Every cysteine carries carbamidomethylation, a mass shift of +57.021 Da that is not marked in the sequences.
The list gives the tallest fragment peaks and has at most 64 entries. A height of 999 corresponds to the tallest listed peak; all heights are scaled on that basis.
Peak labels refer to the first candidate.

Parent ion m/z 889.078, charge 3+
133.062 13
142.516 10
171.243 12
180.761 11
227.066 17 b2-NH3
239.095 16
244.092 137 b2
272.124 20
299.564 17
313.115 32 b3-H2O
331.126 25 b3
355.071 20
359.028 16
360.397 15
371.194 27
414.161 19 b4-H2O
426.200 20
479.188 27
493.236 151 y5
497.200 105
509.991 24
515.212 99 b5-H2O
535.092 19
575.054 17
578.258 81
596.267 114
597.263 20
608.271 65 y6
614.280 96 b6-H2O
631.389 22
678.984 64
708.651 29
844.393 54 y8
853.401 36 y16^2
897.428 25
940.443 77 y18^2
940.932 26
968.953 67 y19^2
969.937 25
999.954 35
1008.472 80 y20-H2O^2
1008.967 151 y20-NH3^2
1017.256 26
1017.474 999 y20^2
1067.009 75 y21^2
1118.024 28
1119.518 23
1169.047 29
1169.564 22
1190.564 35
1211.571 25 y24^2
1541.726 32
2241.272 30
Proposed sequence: N[Deamidated]QSTTVPGSSSGPLQNHQHVDSSSGR 65%; else NQ[Deamidated]STTVPGSSSGPLQNHQHVDSSSGR 25%
Same sequence; the site is what is uncertain.
Organism: Homo sapiens

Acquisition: The sample under study is from Homo sapiens. The technique used to fragment the peptides was HCD.